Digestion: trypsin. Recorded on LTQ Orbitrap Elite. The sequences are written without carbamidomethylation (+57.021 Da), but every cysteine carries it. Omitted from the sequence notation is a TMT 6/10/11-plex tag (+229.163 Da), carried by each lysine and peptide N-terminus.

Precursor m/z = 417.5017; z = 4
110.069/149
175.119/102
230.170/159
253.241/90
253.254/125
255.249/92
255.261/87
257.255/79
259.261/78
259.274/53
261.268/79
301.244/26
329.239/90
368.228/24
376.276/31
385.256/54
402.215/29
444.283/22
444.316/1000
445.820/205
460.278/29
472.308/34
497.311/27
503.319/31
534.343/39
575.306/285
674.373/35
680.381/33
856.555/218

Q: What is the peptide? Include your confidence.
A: VMDVHNKPLR
Conf.: high, 99%

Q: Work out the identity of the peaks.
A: 575.306 (b(3)), 856.555 (y(5)), 230.170 (whole tag), 110.069 (imm. H), 175.119 (y(1)), 329.239 (b(1)), 385.256 (y(3)), 674.373 (b(4)), 460.278 (b(2)), 497.311 (y(6)^2), 301.244 (a(1)), 368.228 (y(3)-NH3)